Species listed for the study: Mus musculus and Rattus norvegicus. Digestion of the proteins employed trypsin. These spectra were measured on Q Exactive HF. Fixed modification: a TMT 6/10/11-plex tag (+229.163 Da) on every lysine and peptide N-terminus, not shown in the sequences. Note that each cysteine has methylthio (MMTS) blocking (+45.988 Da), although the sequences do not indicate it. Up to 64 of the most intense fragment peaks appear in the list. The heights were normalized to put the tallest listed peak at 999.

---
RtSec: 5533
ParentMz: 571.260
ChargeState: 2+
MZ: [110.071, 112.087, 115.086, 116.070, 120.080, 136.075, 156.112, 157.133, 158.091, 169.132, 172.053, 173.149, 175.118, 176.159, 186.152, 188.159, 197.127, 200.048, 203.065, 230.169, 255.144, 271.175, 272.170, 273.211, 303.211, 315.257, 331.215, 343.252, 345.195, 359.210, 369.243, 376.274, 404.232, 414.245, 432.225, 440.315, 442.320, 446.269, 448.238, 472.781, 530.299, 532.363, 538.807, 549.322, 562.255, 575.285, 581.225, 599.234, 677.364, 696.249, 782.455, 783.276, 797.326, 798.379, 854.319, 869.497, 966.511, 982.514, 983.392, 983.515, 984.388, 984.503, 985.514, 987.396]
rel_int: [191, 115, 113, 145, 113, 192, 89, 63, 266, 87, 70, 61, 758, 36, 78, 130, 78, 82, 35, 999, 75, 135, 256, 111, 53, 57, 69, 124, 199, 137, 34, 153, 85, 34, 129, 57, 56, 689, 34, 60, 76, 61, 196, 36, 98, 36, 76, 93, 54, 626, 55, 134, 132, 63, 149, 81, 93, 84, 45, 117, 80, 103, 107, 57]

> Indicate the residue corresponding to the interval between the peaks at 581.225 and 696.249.
The spacing of 115.024 matches aspartate (D), whose residue mass is 115.027.

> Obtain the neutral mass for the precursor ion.
(m/z − 1.00728) × 2 = 1140.505 Da.

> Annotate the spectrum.
* 175.118 = y1 +R
* 446.269 = y4 +SAL
* 797.326 = y7 +SCD
* 345.195 = b1 +D
* 432.225 = b2 +S
* 581.225 = b3 +C
* 696.249 = b4 +D
* 783.276 = b5 +S
* 854.319 = b6 +A
* 158.091 = y1-17
* 271.175 = y2-17
* 404.232 = a2
* 562.255 = precursor-18^2
* 112.087 = imm(R-17)
* 230.169 = tag ion

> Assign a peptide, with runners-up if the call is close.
{"DSCDSALR": "99%"}